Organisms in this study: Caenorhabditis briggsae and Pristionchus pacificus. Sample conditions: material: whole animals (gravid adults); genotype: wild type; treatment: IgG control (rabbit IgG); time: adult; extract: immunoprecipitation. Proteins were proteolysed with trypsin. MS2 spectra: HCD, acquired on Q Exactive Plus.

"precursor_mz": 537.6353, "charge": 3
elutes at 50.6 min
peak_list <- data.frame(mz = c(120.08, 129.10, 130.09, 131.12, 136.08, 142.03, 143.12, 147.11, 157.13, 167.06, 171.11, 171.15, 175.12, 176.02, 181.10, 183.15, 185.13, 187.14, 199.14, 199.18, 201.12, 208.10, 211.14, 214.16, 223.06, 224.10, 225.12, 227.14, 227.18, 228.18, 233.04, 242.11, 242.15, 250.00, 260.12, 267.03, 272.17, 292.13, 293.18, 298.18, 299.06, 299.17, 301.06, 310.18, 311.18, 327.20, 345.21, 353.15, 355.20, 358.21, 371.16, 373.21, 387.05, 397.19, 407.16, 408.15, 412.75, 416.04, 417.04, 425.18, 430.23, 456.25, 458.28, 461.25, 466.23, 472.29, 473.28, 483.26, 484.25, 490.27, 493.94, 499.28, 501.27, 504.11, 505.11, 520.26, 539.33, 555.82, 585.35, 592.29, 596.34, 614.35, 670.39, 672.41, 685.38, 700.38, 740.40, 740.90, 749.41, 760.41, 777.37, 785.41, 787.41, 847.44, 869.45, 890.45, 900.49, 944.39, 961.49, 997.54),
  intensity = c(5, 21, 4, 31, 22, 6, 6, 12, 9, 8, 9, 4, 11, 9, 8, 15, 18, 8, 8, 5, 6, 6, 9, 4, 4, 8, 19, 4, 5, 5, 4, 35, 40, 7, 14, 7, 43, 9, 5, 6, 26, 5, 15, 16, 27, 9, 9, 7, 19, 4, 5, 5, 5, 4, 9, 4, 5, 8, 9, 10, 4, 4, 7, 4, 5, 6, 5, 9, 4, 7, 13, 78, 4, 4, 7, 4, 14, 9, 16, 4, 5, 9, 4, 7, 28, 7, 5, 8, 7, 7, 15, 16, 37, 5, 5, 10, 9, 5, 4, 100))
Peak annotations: y1-H2O+ = 129.10, y1-NH3+ = 130.09, y1+ = 147.11, a2+ = 214.16, b2-NH3+ = 225.12, int(GTT-H2O) = 242.11, b2+ = 242.15, int(GTT) = 260.12, y5++ = 293.18, int(PIS) = 298.18, b3+ = 299.17, y3+ = 358.21, int(GTTI) = 373.21, b5-H2O+ = 483.26, y9-H2O++ = 490.27, y9++ = 499.28, b5+ = 501.27, y10++ = 555.82, y5+ = 585.35, b6-H2O+ = 596.34, b6+ = 614.35, y13++ = 685.38, y6+ = 700.38, y14-H2O++ = 740.40, y14-NH3++ = 740.90, y14++ = 749.41, y7+ = 787.41, y8+ = 900.49, y9+ = 997.54
Best match: IQGTTIPISDARPNK (prob. 99%)
Mods: none
Formula: C69H119N21O23
Theoretical neutral mass: 1609.8788 Da
Error: +3.3 ppm
Matched intensity: 44%
Backbone bonds with an ion: 11 of 14
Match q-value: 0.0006
Observed mass: 1609.884 Da
Residues the ladder does not order: A11-R12, P13-N14
Probable co-eluting peptide: IALGQMNTAR/2 at m/z 537.79, with y1+ = 175.12, b2+ = 185.13, y4+ = 461.25, y5+ = 592.29, y7+ = 777.37, y8+ = 890.45, y9+ = 961.49